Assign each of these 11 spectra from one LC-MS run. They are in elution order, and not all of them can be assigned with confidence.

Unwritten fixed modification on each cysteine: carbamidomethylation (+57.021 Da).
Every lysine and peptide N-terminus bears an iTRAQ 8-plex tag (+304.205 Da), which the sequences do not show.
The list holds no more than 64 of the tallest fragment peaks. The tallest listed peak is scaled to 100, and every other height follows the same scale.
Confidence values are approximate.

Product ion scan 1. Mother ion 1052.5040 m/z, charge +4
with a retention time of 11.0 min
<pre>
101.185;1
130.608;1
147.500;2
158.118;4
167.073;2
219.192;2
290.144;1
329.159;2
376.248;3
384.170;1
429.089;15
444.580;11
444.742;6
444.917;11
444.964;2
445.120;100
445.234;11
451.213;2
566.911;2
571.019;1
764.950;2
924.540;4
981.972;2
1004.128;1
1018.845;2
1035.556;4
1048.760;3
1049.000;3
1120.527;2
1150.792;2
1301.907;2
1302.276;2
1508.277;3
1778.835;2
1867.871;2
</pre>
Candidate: not identified

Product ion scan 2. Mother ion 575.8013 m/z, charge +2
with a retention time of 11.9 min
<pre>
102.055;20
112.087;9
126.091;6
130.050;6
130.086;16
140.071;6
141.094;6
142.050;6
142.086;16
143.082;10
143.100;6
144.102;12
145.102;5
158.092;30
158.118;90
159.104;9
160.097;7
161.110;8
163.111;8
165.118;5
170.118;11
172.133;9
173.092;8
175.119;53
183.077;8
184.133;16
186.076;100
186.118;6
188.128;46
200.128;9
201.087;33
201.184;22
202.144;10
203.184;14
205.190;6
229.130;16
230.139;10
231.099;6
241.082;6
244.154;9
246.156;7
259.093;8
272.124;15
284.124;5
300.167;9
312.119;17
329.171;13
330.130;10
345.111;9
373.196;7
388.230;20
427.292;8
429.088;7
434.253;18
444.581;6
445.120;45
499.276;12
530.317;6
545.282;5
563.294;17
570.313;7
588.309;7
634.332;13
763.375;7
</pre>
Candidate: EEAEAAAR
Confidence in the match: 0.95
Formula: C40[13C]7H79N14[15N]O18
Error: -4.5 ppm
Bonds covered: 6 of 7
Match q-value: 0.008
Peak annotations:
175.119 y1
158.092 y1-NH3
102.055 Imm-E
388.230 y4
434.253 b1
563.294 b2
312.119 int EAE-H2O
229.130 y2-NH3
272.124 int AEA
634.332 b3
330.130 int EAE
300.167 y3-NH3
112.087 Imm-R-NH3
763.375 b4
246.156 y2
588.309 y6
545.282 b2-H2O

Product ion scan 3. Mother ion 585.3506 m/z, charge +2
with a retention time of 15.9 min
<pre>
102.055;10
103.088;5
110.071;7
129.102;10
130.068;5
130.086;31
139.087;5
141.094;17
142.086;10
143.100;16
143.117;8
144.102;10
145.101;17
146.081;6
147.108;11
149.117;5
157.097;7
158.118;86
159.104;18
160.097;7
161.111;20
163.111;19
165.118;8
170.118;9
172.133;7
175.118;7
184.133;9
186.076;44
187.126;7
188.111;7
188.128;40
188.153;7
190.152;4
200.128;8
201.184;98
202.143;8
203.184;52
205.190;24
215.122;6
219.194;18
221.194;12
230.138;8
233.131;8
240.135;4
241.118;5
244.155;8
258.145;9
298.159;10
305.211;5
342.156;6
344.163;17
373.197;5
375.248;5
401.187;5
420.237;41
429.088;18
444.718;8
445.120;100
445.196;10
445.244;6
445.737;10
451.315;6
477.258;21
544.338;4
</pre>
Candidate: no peptide assigned

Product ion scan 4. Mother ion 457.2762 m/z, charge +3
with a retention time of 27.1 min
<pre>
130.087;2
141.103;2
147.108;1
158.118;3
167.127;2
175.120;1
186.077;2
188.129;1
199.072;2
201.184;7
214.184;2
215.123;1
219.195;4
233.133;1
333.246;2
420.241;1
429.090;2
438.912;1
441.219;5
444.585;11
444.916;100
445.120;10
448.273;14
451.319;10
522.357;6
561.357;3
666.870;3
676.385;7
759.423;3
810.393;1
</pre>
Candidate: unidentified

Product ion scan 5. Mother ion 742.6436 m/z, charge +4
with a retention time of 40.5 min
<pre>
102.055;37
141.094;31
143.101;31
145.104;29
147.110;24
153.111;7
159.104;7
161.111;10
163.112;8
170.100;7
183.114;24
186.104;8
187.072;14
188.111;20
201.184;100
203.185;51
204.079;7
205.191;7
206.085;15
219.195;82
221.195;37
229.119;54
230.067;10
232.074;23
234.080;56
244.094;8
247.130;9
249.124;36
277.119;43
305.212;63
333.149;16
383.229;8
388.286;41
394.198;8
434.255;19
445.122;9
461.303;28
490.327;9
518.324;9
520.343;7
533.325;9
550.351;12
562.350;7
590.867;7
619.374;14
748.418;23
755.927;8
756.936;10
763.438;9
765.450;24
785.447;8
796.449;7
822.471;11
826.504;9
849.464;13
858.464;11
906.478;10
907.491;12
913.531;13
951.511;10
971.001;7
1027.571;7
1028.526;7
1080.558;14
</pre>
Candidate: unassigned

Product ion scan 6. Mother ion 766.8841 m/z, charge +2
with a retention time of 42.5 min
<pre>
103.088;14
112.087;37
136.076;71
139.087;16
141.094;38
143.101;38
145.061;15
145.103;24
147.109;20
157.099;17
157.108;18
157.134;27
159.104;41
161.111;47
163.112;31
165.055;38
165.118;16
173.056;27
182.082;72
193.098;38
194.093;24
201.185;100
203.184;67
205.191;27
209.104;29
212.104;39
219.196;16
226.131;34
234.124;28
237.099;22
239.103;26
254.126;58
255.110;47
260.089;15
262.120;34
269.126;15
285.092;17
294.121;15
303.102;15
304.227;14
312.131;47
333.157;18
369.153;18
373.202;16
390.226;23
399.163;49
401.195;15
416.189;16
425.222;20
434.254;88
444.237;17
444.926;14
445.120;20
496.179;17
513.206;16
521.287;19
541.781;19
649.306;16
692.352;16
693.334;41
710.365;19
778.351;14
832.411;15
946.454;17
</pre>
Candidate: none found

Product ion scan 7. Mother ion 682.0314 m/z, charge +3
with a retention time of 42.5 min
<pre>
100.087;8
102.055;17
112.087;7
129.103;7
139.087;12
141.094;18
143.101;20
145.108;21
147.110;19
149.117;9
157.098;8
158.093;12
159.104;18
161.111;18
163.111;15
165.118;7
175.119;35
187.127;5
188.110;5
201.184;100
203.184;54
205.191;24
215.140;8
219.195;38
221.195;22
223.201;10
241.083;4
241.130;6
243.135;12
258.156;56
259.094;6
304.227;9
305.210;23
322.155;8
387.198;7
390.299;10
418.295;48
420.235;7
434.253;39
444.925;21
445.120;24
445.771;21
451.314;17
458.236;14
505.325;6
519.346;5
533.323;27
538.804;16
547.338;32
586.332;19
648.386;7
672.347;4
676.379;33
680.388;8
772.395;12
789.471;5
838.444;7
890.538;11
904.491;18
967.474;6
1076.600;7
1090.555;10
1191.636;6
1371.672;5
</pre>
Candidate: unidentified

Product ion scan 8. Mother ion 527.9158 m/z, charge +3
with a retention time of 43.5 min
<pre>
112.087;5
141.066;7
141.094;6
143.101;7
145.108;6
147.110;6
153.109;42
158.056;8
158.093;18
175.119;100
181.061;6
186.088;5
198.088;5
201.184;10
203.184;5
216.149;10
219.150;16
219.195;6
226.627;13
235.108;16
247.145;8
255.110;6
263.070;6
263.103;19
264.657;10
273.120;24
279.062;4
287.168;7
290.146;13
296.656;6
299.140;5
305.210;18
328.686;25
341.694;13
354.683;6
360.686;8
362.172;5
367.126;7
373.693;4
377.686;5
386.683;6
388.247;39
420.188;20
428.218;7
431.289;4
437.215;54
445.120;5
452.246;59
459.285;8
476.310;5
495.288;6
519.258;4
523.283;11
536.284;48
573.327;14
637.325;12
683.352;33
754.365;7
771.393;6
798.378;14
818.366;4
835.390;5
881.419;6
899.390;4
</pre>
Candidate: M(ox)ANM(ox)DFVFDR
Confidence in the match: 0.99
Formula: C61[13C]7H104N17[15N]O21S2
Error: -0.9 ppm
Bonds covered: 9 of 9
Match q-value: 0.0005
Peak annotations:
175.119 y1
452.246 b1
437.215 y3
536.284 y4
683.352 y5
273.120 y2-NH3
420.188 y3-NH3
263.103 int DF
158.093 y1-NH3
305.210 whole tag
219.150 int FV-CO
235.108 int DF-CO
798.378 y6
573.327 b3-CH4SO
290.146 y2
637.325 b3
523.283 b2
247.145 int FV
459.285 b2-CH4SO
495.288 a2
263.070 int M(ox)D
881.419 y7-CH4SO
362.172 int DFV
112.087 Imm-R-NH3
835.390 b5-CH4SO
186.088 int AN
519.258 y4-NH3
899.390 b5

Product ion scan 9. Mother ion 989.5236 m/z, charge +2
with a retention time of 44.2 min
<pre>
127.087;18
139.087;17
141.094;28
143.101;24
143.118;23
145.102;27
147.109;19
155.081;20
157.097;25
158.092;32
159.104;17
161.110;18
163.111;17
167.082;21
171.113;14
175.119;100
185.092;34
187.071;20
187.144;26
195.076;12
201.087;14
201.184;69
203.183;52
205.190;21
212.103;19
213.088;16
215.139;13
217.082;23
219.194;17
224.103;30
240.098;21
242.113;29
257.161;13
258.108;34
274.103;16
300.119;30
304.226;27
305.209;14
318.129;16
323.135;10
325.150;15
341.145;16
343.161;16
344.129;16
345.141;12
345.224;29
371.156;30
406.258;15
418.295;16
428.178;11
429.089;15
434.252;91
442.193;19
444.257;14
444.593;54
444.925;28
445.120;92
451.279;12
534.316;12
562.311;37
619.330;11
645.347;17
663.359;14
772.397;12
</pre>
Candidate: EQTISETLGPSGEAVR
Confidence in the match: 0.90
Formula: C76[13C]7H140N23[15N]O31
Error: +0.2 ppm
Bonds covered: 6 of 15
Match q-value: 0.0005
Peak annotations:
175.119 y1
434.252 b1
562.311 b2
258.108 int GEA
158.092 y1-NH3
371.156 int PSGE
300.119 int SET-H2O
224.103 int GPS-H2O
345.224 y3
242.113 int GPS
240.098 int GEA-H2O
442.193 int PSGEA
645.347 b3-H2O
318.129 int SET
274.103 int SGE
406.258 a1
663.359 b3
305.209 whole tag
257.161 y2-NH3
534.316 a2
772.397 y8
345.141 int SGEA

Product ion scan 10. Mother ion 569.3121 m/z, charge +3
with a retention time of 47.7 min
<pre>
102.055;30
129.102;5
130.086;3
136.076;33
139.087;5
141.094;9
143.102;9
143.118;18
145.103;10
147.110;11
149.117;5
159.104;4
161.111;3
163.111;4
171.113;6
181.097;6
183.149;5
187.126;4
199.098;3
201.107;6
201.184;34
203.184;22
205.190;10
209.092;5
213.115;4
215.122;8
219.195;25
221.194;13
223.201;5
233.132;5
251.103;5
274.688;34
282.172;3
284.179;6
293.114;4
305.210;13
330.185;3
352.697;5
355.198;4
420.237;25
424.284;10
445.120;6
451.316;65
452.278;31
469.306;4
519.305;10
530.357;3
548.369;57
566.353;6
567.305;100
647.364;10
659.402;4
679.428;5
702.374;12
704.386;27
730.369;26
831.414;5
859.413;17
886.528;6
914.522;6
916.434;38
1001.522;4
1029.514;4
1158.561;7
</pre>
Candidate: FDYEGLEPK
Confidence in the match: 0.98
Formula: C65[13C]14H120N16[15N]2O23
Error: -2.3 ppm
Bonds covered: 8 of 8
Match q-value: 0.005
Peak annotations:
567.305 b2
451.316 y1
548.369 y2
916.434 b5
274.688 y2++
136.076 Imm-Y
452.278 b1
102.055 Imm-E
730.369 b3
143.118 int GL-CO
859.413 b4
305.210 whole tag
702.374 a3
424.284 a1
1158.561 b7
171.113 int GL
831.414 a4
293.114 int YE
1001.522 a6
1029.514 b6
659.402 y3-H2O
530.357 y2-H2O

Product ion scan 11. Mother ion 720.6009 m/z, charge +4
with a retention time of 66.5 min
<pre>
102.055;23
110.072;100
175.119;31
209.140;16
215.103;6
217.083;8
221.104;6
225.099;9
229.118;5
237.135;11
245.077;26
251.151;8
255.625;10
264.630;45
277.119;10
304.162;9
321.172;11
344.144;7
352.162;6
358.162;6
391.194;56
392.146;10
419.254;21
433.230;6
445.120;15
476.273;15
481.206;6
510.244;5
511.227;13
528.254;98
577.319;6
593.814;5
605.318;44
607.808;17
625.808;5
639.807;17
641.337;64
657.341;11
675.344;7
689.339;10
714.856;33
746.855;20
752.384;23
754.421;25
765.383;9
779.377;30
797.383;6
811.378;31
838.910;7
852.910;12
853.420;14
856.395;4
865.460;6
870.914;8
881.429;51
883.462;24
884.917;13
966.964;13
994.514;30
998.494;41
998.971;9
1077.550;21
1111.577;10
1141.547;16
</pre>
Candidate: NGEFELM(ox)HVDEFIDELLHSER
Confidence in the match: 0.99
Formula: C119[13C]7H191N32[15N]O42S
Error: -0.2 ppm
Bonds covered: 20 of 20
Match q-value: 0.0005
Peak annotations:
110.072 Imm-H
528.254 y4
641.337 y5
391.194 y3
881.429 b5
264.630 y4++
605.318 b3
998.494 y8
811.378 b11++
175.119 y1
994.514 b6
245.077 int DE
754.421 y6
883.462 y7
102.055 Imm-E
752.384 b4
1077.550 b7-CH4SO
419.254 b1
746.855 b10++
639.807 b8++
209.140 int HV-CO
1141.547 b7
476.273 b2
511.227 y4-NH3
884.917 b12++
321.172 y5++
237.135 int HV
1111.577 y9
689.339 b9++
277.119 int EF
392.146 int DEF
255.625 y4-H2O++
304.162 y2
225.099 int HS
998.971 b14++
251.151 int LH
217.083 int SE
344.144 int VDE
577.319 a3
481.206 int HVDE
352.162 int HVD
358.162 int IDE
433.230 y7-H2O++
865.460 y7-H2O
215.103 int VD
510.244 y4-H2O
229.118 int ID

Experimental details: Organism(s): Rattus rattus. Proteolysis was carried out with trypsin. Instrument and fragmentation method: LTQ Orbitrap Velos, HCD.